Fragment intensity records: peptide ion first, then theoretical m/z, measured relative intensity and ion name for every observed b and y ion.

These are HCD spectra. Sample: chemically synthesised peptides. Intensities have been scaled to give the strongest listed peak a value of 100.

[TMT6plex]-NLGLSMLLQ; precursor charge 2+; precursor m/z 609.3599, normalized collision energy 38
147.076	80	y1
260.160	26	y2
344.213	13	b1
457.297	16	b2
514.319	31	b3
627.403	24	b4
714.435	100	b5
845.475	82	b6
958.559	44	b7
1071.643	16	b8

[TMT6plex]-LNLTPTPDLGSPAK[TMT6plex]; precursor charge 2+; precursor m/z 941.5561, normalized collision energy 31
343.254	16	b1
376.276	15	y1
447.313	1	y2
457.297	21	b2
507.295	3	y8^2+
544.366	40	y3
570.381	38	b3
606.345	4	y10^2+
631.398	10	y4
656.869	4	y11^2+
671.429	98	b4
688.419	17	y5
801.503	40	y6
869.529	24	b6
916.530	3	y7
1013.583	44	y8
1081.609	27	b8
1114.631	6	y9
1194.693	7	b9
1211.683	100	y10
1251.715	5	b10
1312.731	23	y11
1338.747	13	b11
1425.815	6	y12
1435.799	1	b12
1506.837	4	b13
1539.858	10	y13

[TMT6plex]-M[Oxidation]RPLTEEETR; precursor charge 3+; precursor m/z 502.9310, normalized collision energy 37
175.119	36	y1
267.157	3	b2^2+
276.167	100	y2
377.206	1	b1
405.209	11	y3
487.271	1	b6^2+
487.743	3	y8^2+
534.252	21	y4
551.792	5	b7^2+
565.794	16	y9^2+
616.313	7	b8^2+
663.294	21	y5
666.837	2	b9^2+
764.342	30	y6
877.426	5	y7
974.479	22	y8

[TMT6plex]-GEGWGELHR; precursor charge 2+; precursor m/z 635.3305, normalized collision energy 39
175.119	100	y1
287.192	8	b1
312.178	10	y2
416.234	20	b2
425.262	23	y3
473.256	11	b3
548.275	5	b8^2+
554.305	1	y4
611.326	6	y5
659.335	10	b4
716.357	14	b5
845.399	52	b6
854.427	24	y7
958.483	23	b7
983.469	3	y8
1095.542	12	b8

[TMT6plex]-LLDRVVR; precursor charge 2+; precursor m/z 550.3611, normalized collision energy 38
175.119	83	y1
265.182	6	y4^2+
274.187	6	y2
343.254	24	b1
364.237	14	b4^2+
373.256	24	y3
379.238	1	y6^2+
413.771	4	b5^2+
456.338	12	b2
463.305	26	b6^2+
529.357	100	y4
571.365	63	b3
644.384	2	y5
727.466	5	b4
757.468	4	y6
826.535	3	b5
925.603	23	b6

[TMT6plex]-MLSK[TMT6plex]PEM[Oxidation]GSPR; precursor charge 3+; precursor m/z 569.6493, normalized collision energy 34
175.119	36	y1
272.172	23	y2
359.204	5	y3
361.211	27	b1
416.225	18	y4
459.796	100	b4^2+
474.295	14	b2
508.322	5	b5^2+
561.327	9	b3
563.261	14	y5
572.844	91	b6^2+
617.327	14	y9^2+
646.361	9	b7^2+
673.869	14	y10^2+
674.872	18	b8^2+
718.388	32	b9^2+
766.914	18	b10^2+
789.356	14	y7

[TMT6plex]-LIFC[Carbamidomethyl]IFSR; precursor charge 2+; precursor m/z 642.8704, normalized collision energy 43
175.119	76	y1
262.151	14	y2
343.254	100	b1
409.219	13	y3
456.338	85	b2
522.303	13	y4
603.407	85	b3
682.334	15	y5
763.437	82	b4
829.403	35	y6
876.521	22	b5
942.487	41	y7
1023.590	5	b6

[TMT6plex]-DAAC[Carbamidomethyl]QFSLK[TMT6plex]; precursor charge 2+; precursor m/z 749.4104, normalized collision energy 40
345.197	100	b1
376.276	77	y1
416.234	69	b2
487.271	53	b3
489.360	26	y2
576.392	39	y3
647.302	37	b4
723.460	20	y4
775.361	42	b5
851.519	5	y5
922.429	19	b6
1009.461	14	b7
1011.549	7	y6
1082.587	4	y7
1122.545	2	b8
1153.624	4	y8

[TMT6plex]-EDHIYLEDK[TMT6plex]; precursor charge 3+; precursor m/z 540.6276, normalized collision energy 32
306.153	60	b3^2+
359.213	1	b1
362.695	48	b4^2+
367.218	1	y4^2+
376.276	25	y1
444.227	31	b5^2+
474.240	20	b2
491.303	30	y2
500.769	6	b6^2+
565.290	3	b7^2+
611.299	100	b3
620.345	58	y3
622.803	2	b8^2+
724.383	20	b4
733.429	48	y4
887.446	4	b5
896.493	39	y5
1009.577	2	y6